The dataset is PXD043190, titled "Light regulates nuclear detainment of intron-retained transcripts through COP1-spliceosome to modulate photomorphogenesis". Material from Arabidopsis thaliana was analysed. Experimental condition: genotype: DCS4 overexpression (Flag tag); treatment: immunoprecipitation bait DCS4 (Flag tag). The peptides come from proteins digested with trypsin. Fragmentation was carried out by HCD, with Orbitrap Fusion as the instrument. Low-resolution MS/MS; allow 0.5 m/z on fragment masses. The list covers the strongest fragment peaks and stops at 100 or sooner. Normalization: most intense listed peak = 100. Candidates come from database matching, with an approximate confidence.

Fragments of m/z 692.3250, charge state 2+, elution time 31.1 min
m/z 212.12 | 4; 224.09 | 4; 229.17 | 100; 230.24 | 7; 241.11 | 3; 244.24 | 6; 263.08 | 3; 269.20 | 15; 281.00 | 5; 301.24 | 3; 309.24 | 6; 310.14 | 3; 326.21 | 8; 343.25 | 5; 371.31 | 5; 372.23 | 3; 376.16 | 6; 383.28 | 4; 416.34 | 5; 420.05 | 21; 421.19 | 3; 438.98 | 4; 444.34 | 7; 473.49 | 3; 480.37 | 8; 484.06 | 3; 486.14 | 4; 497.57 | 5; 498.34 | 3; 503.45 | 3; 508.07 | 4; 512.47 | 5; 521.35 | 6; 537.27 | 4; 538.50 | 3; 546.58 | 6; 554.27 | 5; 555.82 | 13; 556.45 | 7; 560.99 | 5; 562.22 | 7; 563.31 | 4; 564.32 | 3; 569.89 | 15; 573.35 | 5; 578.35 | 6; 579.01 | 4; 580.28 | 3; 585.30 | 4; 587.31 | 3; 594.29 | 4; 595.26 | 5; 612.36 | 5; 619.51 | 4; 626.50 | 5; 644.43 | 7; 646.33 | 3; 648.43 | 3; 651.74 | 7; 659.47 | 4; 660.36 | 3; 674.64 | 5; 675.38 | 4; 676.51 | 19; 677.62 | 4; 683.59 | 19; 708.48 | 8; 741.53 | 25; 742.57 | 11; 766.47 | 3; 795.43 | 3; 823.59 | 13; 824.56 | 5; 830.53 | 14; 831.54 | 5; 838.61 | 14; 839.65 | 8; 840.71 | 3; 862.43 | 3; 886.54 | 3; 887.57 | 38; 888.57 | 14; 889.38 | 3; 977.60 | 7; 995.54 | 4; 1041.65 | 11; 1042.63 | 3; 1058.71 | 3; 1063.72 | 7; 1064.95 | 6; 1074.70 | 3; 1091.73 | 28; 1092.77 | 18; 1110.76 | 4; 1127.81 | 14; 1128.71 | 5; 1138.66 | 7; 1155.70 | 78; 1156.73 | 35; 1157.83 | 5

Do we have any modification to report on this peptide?
Yes; oxidation on M6.

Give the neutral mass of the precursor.
Subtract 1.00728 from the m/z and multiply the result by 2: 1382.635 Da.

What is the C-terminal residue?
Leucine or isoleucine, i.e. L/I.

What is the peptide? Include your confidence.
RSGGGM(ox)GGPGGPGNPL
Estimated confidence: high

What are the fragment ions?
229.17 = y2; 497.57 = y5; 708.48 = y8; 244.24 = b2; 301.24 = b3; 619.51 = b7; 676.51 = b8; 830.53 = b10; 887.57 = b11; 1041.65 = b13; 1155.70 = b14; 480.37 = y5-NH3; 659.47 = b8-NH3; 1138.66 = b14-NH3; 683.59 = prec-H2O^2; 677.62 = b8 13C; 831.54 = b10 13C; 888.57 = b11 13C; 1042.63 = b13 13C; 1156.73 = b14 13C

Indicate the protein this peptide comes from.
ATP-dependent zinc metalloprotease FTSH 2, chloroplastic (FTSH2, O80860), residues 192 to 207; number of other genes with the same peptide: 3.

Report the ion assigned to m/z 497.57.
The annotation at m/z 497.57 is y5, which stands for the last 5 residues (PGNPL), charge 1+.

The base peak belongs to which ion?
For m/z 229.17, the assignment is y2: the last 2 residues (PL), charge 1+.